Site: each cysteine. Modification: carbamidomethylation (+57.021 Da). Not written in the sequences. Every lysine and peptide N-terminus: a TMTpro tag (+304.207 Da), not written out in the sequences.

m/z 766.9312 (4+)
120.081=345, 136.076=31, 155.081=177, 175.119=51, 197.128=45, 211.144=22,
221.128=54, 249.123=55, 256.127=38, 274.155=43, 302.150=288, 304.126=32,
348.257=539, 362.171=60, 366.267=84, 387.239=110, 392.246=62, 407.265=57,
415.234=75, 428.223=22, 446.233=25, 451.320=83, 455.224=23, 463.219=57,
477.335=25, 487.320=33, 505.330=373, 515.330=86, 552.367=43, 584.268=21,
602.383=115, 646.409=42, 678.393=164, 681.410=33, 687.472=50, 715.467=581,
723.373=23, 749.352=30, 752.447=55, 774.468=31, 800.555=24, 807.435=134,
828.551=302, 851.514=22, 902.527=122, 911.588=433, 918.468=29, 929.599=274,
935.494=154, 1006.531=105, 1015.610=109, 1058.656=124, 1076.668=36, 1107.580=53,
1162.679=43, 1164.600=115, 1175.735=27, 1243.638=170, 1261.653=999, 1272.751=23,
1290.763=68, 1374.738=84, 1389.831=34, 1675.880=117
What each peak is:
175.119: y1 +R
515.330: y5
678.393: y6 +Y
807.435: y7 +E
935.494: y8 +Q
1006.531: y9 +A
1107.580: y10 +T
1164.600: y11 +G
1261.653: y12 +P
1374.738: y13 +L
1675.880: y16 +PGF
392.246: b1 +S
505.330: b2 +I
602.383: b3 +P
715.467: b4 +L
828.551: b5 +I
929.599: b6 +T
1076.668: b7 +F
1175.735: b8 +V
1290.763: b9 +D
1389.831: b10 +V
918.468: y8-NH3
1243.638: y12-H2O
487.320: b2-H2O
911.588: b6-H2O
1058.656: b7-H2O
1272.751: b9-H2O
477.335: a2
687.472: a4
800.555: a5
155.081: PG internal
197.128: VP internal
211.144: IP internal
221.128: TF-CO internal
249.123: TF internal
256.127: PGT internal
302.150: PGF internal
362.171: FVD internal
415.234: PGFL internal
455.224: PGTAQ internal
463.219: TFVD internal
584.268: PGTAQE internal
120.081: imm. F
136.076: imm. Y
Candidate: SIPLITFVDVPGFLPGTAQEYGGIIR
How sure: 0.99
Competing matches: none
Modifications: only the fixed ones | Molecular formula: C138[13C]7H227N31[15N]2O39 | Calculated mass: 3063.6969 Da | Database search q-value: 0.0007 | Species: Rattus norvegicus

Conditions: The sample is from Rattus norvegicus. The sample: material: hippocampus; time: aged (70 weeks old at start); tmt mix: ethanol gavage and water gavage rats; fraction: 19. Digested with trypsin. Acquired on Q Exactive HF.